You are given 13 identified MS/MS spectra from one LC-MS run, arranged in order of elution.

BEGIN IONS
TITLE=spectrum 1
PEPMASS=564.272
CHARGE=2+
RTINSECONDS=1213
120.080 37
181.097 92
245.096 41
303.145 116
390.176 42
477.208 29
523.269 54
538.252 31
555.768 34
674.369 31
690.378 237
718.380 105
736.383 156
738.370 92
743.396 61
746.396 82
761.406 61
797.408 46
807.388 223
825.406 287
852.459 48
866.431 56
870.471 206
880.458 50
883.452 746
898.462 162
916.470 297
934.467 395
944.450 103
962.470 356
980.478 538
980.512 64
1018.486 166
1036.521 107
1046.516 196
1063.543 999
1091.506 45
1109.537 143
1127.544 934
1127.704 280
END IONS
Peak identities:
ion	m/z
y2	303.145
y3	390.176
y4	477.208
y6	746.396
y7	883.452
y8	980.512
b2	245.096
b4	538.252
b6	738.370
b7	825.406
b8	962.470
y7-NH3	866.431
b2-CH4SO	181.097
b6-CH4SO	674.369
b7-CH4SO	761.406
b7-H2O	807.388
b8-CH4SO	898.462
b8-H2O	944.450
a7	797.408
a8	934.467
precursor	1127.544
imm(F)	120.080
Proposed peptide: M(+15.99)PHRISSHF (99%)

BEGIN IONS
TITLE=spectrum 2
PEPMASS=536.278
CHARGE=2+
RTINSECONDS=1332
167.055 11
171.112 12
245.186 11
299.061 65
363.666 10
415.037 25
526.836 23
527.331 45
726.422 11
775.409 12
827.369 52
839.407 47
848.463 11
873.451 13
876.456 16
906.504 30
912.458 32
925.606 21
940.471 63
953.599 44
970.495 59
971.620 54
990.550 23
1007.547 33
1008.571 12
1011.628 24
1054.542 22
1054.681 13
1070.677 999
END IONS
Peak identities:
ion	m/z
y2	245.186
y6	726.422
y7	873.451
y8	970.495
b7	827.369
b8	940.471
y8-CH4SO	906.504
b8-CH4SO	876.456
a2	171.112
a8	912.458
Proposed peptide: TPM(+15.99)SHKEIL (90%)

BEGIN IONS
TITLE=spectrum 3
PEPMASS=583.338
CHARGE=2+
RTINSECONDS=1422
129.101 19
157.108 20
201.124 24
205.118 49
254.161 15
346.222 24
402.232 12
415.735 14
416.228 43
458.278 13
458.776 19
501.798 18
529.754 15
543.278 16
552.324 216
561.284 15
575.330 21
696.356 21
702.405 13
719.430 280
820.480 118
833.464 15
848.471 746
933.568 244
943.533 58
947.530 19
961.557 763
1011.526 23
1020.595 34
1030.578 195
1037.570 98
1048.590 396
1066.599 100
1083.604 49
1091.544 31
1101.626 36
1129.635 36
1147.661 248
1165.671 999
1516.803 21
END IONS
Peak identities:
ion	m/z
y2	205.118
y9	1037.570
b6	719.430
b7	848.471
b8	961.557
b9	1048.590
b6-NH3	702.405
b7-H2O++	415.735
b7-NH3++	416.228
b9-H2O	1030.578
a7	820.480
a8	933.568
a9	1020.595
precursor	1165.671
internal SI	201.124
internal PR	254.161
Proposed peptide: KPRSIHELSV (99%)

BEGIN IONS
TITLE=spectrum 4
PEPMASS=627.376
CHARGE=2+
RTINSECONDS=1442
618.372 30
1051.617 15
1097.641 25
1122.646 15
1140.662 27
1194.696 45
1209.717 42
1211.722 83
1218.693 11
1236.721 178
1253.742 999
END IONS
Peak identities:
ion	m/z
y10	1097.641
b9	1051.617
b10	1122.646
precursor-H2O++	618.372
precursor	1253.742
Proposed peptide: RPAETARLRAL (90%)

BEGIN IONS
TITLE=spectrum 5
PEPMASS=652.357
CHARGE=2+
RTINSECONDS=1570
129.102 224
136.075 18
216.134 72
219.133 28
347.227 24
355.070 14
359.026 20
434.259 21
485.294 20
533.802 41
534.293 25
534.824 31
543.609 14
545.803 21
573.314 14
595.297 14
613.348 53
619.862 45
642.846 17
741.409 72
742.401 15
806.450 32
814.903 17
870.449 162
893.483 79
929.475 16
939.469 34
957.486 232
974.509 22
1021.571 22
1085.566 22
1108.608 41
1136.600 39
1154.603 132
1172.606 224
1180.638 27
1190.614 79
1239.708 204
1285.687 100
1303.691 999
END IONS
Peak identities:
ion	m/z
y2	219.133
y3	347.227
y4	434.259
b5	613.348
b6	741.409
b7	870.449
b8	957.486
b9	1085.566
b10	1172.606
b7-CH4SO	806.450
b8-CH4SO	893.483
b8-H2O	939.469
b9-CH4SO	1021.571
b9-H2O++	534.293
b10-CH4SO	1108.608
b10-H2O	1154.603
Proposed peptide: RPM(+15.99)VIQESKSL (99%)

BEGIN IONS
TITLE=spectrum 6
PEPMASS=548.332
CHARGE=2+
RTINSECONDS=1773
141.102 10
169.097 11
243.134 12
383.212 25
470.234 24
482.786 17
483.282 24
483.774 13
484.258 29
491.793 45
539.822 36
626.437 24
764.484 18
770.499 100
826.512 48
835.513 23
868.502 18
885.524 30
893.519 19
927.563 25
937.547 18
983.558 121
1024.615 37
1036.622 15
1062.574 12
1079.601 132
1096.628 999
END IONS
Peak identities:
ion	m/z
y7	826.512
y8	927.563
y9	1024.615
b2	169.097
b7	764.484
b8	835.513
b9++	482.786
y2-H2O	243.134
a2	141.102
precursor-NH3++	539.822
Proposed peptide: APTPRIKAEL (90%)

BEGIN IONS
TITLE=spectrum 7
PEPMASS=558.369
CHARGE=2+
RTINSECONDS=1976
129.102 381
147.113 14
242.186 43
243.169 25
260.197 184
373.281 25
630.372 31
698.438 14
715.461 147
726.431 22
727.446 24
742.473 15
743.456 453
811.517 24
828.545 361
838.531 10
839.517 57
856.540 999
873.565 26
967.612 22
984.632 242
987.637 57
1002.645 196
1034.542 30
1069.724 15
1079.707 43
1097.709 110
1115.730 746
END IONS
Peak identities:
ion	m/z
y2	260.197
y3	373.281
y8	987.637
b5	630.372
b6	743.456
b7	856.540
b8	984.632
y2-H2O	242.186
y2-NH3	243.169
b6-NH3	726.431
b7-H2O	838.531
b7-NH3	839.517
b8-NH3	967.612
a6	715.461
a7	828.545
precursor	1115.730
Proposed peptide: KPRTFIIKL (99%)

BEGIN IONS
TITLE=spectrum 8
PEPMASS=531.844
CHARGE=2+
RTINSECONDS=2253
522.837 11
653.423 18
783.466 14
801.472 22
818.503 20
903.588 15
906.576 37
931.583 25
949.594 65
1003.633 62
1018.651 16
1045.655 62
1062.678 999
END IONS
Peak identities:
ion	m/z
y6	653.423
y8	906.576
b7	818.503
b8	931.583
b7-NH3	801.472
a8	903.588
precursor-H2O++	522.837
precursor	1062.678
Proposed peptide: RPRPPITLL (90%)

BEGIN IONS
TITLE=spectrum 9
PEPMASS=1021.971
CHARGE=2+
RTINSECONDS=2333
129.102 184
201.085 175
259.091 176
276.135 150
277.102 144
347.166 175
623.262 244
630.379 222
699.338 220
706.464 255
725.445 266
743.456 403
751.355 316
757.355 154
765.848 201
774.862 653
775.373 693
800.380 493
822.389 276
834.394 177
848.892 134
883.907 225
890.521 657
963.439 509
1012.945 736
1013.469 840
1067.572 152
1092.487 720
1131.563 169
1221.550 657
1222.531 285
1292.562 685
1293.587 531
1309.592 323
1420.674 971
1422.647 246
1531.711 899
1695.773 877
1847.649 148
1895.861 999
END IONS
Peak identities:
ion	m/z
y2	277.102
y5	623.262
y6	751.355
y7	822.389
b2	201.085
b6	699.338
b7	800.380
b8	963.439
b9	1092.487
b11	1292.562
b12	1420.674
b13++	774.862
b14	1695.773
b15++	883.907
b16	1895.861
y2-H2O	259.091
y14-H2O++	848.892
b13-NH3	1531.711
b13-H2O++	765.848
precursor-H2O++	1012.945
internal QFA	347.166
Proposed peptide: EAQRDVTYEEAKQFAEE (99%)

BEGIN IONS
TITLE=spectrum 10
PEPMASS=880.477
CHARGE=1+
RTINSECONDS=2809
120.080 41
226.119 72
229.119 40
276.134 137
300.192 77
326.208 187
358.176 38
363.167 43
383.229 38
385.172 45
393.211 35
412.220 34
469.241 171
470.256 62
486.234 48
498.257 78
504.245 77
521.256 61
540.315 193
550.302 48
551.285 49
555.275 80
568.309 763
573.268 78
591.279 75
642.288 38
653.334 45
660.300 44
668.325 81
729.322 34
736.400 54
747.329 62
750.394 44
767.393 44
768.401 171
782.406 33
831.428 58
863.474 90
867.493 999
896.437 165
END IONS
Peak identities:
ion	m/z
y3	326.208
y4	383.229
y8	767.393
b5	498.257
b6	555.275
y6-H2O	551.285
Proposed peptide: IPTGEGPPL (85%)

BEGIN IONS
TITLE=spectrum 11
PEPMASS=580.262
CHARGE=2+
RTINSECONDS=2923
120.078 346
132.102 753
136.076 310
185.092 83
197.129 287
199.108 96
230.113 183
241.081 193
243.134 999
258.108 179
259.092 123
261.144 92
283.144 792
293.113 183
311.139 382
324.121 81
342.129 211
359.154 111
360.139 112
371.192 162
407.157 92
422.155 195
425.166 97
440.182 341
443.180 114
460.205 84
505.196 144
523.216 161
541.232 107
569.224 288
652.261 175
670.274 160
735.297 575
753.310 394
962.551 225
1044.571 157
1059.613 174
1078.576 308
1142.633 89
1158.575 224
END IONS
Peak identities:
ion	m/z
y1	132.102
y2	261.144
b2	311.139
b3	440.182
b4	569.224
b5	670.274
y2-H2O	243.134
y3-H2O	371.192
b5-H2O	652.261
b6-H2O	753.310
a2	283.144
a4	541.232
internal TQ	230.113
internal EE-H2O	241.081
internal QE	258.108
internal EE	259.092
internal YE	293.113
internal EET-H2O	342.129
internal TQE	359.154
internal EET	360.139
internal YEE	422.155
internal ETTQ	460.205
imm(F)	120.078
imm(Y)	136.076
Proposed peptide: FYEETTQEL (99%)

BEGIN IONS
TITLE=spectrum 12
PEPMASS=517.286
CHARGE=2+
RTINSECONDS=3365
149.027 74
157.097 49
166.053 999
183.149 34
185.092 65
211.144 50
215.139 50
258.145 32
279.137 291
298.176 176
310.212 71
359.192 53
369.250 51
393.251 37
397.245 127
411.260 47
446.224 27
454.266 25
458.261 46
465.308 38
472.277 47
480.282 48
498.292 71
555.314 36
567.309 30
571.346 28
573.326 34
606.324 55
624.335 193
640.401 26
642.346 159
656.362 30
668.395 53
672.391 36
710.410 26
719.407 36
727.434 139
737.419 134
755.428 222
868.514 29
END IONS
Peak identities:
ion	m/z
y1	166.053
y2	279.137
b2	185.092
b3	298.176
b4	397.245
b5	498.292
b7	642.346
b8	755.428
b9	868.514
y2-CH4SO	215.139
y5-CH4SO	472.277
y6-CH4SO	573.326
y7-CH4SO	672.391
b5-H2O	480.282
b6-H2O	567.309
b7-H2O	624.335
b8-H2O	737.419
a2	157.097
a4	369.250
a8	727.434
internal PI-CO	183.149
internal PI	211.144
internal SGL	258.145
internal PIV	310.212
internal TSGL	359.192
internal PIVT	411.260
internal PIVTSG	555.314
Proposed peptide: SPIVTSGLIM(+15.99) (98%)

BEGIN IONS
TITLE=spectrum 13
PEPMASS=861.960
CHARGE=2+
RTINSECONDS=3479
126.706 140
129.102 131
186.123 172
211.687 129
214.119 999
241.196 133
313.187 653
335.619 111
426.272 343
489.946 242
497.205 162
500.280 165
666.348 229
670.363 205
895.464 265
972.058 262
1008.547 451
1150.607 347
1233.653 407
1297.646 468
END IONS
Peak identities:
ion	m/z
y6	666.348
y8	895.464
y9	1008.547
y11	1150.607
y12	1297.646
b2	214.119
b3	313.187
b4	426.272
y12-CH4SO	1233.653
a2	186.123
Proposed peptide: VNVIM(+15.99)AALQTKGYEAV (90%)

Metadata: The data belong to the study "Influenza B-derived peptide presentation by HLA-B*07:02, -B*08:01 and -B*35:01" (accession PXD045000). In terms of species, the sample is from Homo sapiens. Conditions of this sample: strain: C1R.B*07:02; material: B-lymphoblastoid cells; genotype: transfected with HLA-B*07:02; treatment: uninfected; extract: HLA class I peptides immunopurified with W6/32 antibody; fraction: pool 4. The peptides were analyzed without enzymatic digestion. MS instrument: Q Exactive.